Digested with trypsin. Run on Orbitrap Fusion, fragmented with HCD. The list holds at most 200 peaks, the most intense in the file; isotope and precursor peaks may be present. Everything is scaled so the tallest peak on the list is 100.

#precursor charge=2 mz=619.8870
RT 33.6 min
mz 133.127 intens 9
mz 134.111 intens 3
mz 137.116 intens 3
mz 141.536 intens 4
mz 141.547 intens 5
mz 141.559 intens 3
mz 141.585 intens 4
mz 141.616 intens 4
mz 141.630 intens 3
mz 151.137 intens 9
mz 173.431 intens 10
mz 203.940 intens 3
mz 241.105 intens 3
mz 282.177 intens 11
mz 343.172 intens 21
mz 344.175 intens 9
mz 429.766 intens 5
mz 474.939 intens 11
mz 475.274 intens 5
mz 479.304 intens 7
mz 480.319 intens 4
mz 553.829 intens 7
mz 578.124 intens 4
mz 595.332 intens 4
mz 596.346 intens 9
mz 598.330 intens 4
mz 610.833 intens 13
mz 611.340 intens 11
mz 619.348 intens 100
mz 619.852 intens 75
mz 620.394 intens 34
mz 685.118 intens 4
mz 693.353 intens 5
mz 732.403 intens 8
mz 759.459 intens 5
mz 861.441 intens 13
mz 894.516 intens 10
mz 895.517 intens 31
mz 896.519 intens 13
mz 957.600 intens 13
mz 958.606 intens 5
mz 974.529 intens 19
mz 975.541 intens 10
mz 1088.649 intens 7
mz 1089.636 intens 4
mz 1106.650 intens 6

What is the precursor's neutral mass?
Neutral mass: 1237.759 Da; formula: (m/z − 1.00728) × 2.

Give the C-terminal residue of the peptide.
Lysine (K).

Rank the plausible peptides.
K[Label:2H(4)]K[Label:2H(4)]IEHDVVMK[Label:2H(4)]
Chance of being right: 0.99

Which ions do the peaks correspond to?
151.137 y1
282.177 y2
480.319 y4
595.332 y5
732.403 y6
861.441 y7
974.529 y8
1106.650 y9
553.829 y9++
759.459 b6
429.766 b7++
957.600 b8
479.304 b8++
1088.649 b9
133.127 y1-H2O
134.111 y1-NH3
1089.636 y9-NH3
958.606 b8 isotope

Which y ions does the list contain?
y1, y2, y4, y5, y6, y7, y8 and y9.